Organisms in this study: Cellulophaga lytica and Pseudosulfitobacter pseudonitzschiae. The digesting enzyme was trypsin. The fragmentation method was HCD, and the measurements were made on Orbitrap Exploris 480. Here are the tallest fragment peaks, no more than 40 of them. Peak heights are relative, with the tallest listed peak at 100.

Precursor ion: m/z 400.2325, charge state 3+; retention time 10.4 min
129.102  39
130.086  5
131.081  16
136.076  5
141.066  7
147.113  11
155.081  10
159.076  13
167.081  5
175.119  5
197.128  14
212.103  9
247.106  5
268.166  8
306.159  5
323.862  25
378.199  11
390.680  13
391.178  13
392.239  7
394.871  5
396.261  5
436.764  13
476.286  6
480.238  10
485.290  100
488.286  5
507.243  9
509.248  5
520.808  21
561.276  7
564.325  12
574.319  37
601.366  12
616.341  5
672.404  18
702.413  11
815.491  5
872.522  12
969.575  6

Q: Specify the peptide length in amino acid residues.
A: A total of 13 residues.

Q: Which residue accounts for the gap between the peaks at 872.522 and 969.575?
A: It works out to 97.053, which fits proline (P) (residue mass 97.053).

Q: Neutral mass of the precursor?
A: Applying (m/z − 1.00728) × 3 yields 1197.676 Da.

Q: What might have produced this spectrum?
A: {"ASAPGLKPVSGSK": "99%"}

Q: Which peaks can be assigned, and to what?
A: y1-H2O = 129.102 | y1-NH3 = 130.086 | a2 = 131.081 | b2-H2O = 141.066 | y1 = 147.113 | internal PG = 155.081 | b2 = 159.076 | internal PV = 197.128 | b3-H2O = 212.103 | internal PGL = 268.166 | y10+++ = 323.862 | y4 = 378.199 | internal PGLK = 396.261 | y9++ = 436.764 | y10-H2O++ = 476.286 | y10++ = 485.290 | y11++ = 520.808 | y12++ = 564.325 | y6 = 574.319 | y7 = 702.413 | y9 = 872.522 | y10 = 969.575